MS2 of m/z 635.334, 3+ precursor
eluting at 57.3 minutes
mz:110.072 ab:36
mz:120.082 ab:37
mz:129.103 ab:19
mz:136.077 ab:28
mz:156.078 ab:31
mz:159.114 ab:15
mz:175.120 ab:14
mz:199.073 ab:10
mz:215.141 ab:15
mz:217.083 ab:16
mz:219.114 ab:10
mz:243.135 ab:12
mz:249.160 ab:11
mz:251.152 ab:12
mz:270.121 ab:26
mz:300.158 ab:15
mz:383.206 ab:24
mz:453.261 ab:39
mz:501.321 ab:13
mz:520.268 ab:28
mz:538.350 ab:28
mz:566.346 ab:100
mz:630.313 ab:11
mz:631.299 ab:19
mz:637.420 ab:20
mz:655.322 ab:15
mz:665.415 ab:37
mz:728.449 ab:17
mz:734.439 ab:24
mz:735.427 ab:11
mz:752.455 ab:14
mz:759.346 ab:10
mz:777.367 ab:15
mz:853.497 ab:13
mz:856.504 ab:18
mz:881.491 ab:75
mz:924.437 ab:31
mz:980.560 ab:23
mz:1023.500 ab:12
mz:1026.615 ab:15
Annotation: 156.078 = y1, 270.121 = y3, 383.206 = y4, 520.268 = y5, 777.367 = y7, 924.437 = y8, 1023.500 = y9, 453.261 = b5, 566.346 = b6, 665.415 = b7, 752.455 = b8, 881.491 = b9, 980.560 = b10, 631.299 = y6-NH3, 734.439 = b8-H2O, 735.427 = b8-NH3, 538.350 = a6, 637.420 = a7, 853.497 = a9, 199.073 = internal SE-H2O, 217.083 = internal SE, 251.152 = internal HL, 110.072 = imm H, 120.082 = imm F
Match: RGPAALVSEVFEQHLGGH, probability 0.99
Monoisotopic mass: 1902.9700 Da
Share of listed intensity explained: 74%
Bonds covered: 11 of 17
From protein: Neuronal PAS domain-containing protein 1 (NPAS1, Q99742)
Protein's organism: Homo sapiens
Observed mass: 1902.980 Da
Residues whose order the peaks leave open: R1-A5, E12-Q13

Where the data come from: Organism of origin: Homo sapiens. Note that fragmentation was by HCD.